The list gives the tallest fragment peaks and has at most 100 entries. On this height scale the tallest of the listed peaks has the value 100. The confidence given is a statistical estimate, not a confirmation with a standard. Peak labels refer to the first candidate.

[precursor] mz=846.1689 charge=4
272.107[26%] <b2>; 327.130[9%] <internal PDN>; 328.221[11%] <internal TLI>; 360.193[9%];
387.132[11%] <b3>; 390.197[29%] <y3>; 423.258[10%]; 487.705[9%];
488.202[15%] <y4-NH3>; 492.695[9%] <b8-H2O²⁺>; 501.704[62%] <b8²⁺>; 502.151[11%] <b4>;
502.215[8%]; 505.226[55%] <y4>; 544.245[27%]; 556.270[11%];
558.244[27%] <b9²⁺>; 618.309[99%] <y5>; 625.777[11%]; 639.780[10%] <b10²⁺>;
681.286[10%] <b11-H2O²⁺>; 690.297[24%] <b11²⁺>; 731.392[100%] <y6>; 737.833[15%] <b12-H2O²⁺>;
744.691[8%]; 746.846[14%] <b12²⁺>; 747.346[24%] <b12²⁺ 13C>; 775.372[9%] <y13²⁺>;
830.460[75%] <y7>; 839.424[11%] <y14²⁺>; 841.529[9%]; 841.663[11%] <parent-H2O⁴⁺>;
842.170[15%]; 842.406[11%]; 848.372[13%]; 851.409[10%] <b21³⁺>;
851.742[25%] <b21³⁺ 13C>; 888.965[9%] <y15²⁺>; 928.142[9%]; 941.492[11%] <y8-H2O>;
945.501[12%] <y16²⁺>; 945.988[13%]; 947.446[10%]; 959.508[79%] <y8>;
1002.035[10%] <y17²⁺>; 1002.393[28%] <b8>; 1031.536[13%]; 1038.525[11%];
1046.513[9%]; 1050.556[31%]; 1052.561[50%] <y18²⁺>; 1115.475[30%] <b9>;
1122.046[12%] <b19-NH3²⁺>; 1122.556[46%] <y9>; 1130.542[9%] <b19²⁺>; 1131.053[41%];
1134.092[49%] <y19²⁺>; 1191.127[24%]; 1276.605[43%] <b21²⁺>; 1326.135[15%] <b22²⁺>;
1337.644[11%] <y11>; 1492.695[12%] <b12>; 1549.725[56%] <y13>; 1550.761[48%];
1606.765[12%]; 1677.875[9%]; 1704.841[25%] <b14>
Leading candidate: C[+39.9949]KDDVYTHLYTLIVKPDNTYEVLIDNEK [moderate, 75%]
Neutral mass: 3380.646 Da

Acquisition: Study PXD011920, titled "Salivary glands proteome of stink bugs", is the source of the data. Proteins were subjected to digestion with trypsin. The mass spectrometer used for acquisition was Q Exactive Plus.